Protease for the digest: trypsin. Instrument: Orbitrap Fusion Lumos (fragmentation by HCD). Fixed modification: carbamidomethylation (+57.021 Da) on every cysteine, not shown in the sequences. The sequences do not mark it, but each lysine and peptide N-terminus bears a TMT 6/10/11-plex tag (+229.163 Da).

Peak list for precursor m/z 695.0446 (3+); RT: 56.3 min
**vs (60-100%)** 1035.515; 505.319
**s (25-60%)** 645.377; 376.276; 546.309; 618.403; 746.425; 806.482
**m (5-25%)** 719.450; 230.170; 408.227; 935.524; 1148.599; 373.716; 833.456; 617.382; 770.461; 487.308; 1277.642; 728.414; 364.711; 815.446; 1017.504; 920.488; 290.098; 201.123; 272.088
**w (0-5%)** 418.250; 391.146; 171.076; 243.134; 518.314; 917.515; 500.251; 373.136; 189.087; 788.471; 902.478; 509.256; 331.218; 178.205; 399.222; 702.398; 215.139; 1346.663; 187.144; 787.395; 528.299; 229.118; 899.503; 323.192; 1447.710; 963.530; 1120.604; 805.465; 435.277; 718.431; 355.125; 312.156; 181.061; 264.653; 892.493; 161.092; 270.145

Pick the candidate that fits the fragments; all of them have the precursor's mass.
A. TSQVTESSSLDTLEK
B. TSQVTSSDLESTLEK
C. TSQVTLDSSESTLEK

The answer is B. Matched b and y ions: 10 for A, 16 for B and 14 for C.

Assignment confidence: very strong
Peak identities:
b8	1035.515
y2	505.319
b4	645.377
y1	376.276
b3	546.309
y3	618.403
b5	746.425
y5	806.482
y4	719.450
cleaved tag	230.170
y6	935.524
b9	1148.599
b6	833.456
a4	617.382
y2-H2O	487.308
b10	1277.642
b5-H2O	728.414
b6-H2O	815.446
b8-H2O	1017.504
b7	920.488
int SSD	290.098
int VT	201.123
int SSD-H2O	272.088
b2	418.250
int TSSD	391.146
int TS-H2O	171.076
int LE	243.134
a3	518.314
y6-H2O	917.515
int TS	189.087
y5-H2O	788.471
b7-H2O	902.478
b1	331.218
int TL	215.139
b11-H2O	1346.663
int TL-CO	187.144
b3-H2O	528.299
int DL	229.118
b12-H2O	1447.710
a9	1120.604
a6	805.465
a5	718.431
a7	892.493
int TS-CO	161.092